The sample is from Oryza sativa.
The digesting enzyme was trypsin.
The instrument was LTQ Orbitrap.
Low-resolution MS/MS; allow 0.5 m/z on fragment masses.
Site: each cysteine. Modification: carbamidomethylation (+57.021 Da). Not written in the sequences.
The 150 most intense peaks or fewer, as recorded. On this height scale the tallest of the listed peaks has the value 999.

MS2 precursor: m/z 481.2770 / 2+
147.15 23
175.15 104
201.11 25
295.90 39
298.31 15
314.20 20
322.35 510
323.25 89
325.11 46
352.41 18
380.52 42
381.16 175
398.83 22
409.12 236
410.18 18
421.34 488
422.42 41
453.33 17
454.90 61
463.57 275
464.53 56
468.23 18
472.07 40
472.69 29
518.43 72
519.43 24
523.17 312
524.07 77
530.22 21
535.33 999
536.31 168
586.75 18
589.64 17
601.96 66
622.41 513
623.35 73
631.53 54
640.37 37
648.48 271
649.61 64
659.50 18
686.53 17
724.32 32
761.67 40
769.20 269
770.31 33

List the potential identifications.
#1 EALLNVFR (0.99)

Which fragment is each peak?
175.15 y1, 201.11 b2, 322.35 y2, 381.16 y6^2, 421.34 y3, 422.42 y3 iso1, 518.43 y4-NH3, 519.43 y4-NH3 iso1, 535.33 y4, 536.31 y4 iso1, 622.41 b6-H2O, 631.53 y5-NH3, 640.37 b6, 648.48 y5, 649.61 y5 iso1, 761.67 y6

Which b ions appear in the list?
b2 and b6.

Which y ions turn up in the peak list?
y1, y2, y3, y4, y5 and y6.